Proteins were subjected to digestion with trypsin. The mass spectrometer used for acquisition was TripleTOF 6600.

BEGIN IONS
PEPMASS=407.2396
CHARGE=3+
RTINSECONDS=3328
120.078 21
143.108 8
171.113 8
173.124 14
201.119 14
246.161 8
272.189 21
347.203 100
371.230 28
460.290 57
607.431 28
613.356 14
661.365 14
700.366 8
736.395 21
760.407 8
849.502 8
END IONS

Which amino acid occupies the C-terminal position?
The residue is arginine (R).

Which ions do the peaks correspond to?
246.161 [y2]; 347.203 [y3]; 460.290 [y4]; 736.395 [y6]; 849.502 [y7]; 201.119 [b2]; 371.230 [b4]; 613.356 [b6]; 760.407 [b7]; 173.124 [a2]; 171.113 [int. VA]; 120.078 [Imm-F]

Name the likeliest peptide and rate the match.
TVAVIEFLTAR 99%

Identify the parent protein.
Putative glucan 1,3-beta-glucosidase A (exgA_1, A0A438FZM7), residues 321 to 331; it is shared, with other genes numbering 2.

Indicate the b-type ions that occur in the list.
b2, b4, b6 and b7.

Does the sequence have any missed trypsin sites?
None.